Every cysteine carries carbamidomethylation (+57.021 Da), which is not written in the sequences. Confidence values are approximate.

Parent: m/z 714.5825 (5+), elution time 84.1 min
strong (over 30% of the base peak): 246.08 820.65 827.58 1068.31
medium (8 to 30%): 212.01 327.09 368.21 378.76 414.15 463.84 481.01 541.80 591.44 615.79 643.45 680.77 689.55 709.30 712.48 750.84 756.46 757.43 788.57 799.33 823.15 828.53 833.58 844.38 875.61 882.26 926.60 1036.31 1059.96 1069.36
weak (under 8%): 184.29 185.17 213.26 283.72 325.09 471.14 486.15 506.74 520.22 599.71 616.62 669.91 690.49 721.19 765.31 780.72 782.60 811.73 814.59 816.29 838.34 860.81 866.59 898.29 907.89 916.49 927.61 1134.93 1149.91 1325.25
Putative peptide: HGFTSLLAVIAPNLPCKPNTLM[Oxidation]FNKVTINDAR (confidence 0.90)
Modified residues: oxidation on M22
Formula: C159H258N44O45S2
Theoretical neutral mass: 3567.8694 Da
Mass error: +1.9 ppm
Share of listed intensity explained: 50%
Bond coverage: 12 of 31
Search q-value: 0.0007
Taxon: Methylorubrum extorquens
Precursor neutral mass: 3567.876 Da
Peaks accounted for: {"820.65": "y21(3+)", "246.08": "y2", "1068.31": "y18(2+)", "827.58": "b8", "643.45": "b6", "844.38": "y22(3+)", "788.57": "y7", "378.76": "b7(2+)", "882.26": "y23(3+)", "756.46": "b7", "875.61": "y15(2+)", "926.60": "b9", "712.48": "y18(3+)", "463.84": "b9(2+)", "828.53": "b8 iso1", "689.55": "y6", "927.61": "b9 iso1", "916.49": "y8"}

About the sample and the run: The sample was taken from Methylorubrum extorquens PA1. Sample details: strain: PA1; material: bacterial cells. Protein cleavage by trypsin. Spectra were acquired by HCD fragmentation; the instrument was Orbitrap Fusion. Expect fragment mass errors of up to 0.5 m/z.